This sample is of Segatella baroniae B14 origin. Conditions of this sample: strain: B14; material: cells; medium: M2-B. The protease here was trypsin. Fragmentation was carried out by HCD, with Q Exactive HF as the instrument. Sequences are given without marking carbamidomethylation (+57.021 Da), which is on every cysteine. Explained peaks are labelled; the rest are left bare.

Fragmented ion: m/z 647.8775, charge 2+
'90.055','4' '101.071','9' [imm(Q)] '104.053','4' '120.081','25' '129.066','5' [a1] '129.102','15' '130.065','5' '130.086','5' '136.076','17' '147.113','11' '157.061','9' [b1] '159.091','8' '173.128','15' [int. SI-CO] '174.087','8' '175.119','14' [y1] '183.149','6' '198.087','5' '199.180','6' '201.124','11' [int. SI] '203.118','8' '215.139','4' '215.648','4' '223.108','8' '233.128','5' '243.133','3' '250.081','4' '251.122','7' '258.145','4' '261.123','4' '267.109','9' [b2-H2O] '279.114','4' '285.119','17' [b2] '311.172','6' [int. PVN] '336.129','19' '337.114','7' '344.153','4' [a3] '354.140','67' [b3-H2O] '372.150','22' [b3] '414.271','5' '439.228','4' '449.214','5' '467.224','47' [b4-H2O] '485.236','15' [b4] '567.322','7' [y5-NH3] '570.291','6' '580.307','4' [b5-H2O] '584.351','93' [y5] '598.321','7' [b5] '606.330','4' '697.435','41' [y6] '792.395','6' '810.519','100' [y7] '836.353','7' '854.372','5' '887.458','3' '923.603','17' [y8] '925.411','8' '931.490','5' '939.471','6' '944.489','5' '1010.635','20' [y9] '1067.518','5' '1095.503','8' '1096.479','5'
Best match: (fo)-QQSILIPVNVR
Estimated probability: 0.90
Elemental formula: C57H99N17O17; Precursor mass error: -0.0 ppm; Bonds covered: 7 of 10; Taxon: Segatella baroniae; Residues the ladder does not order: P7-V10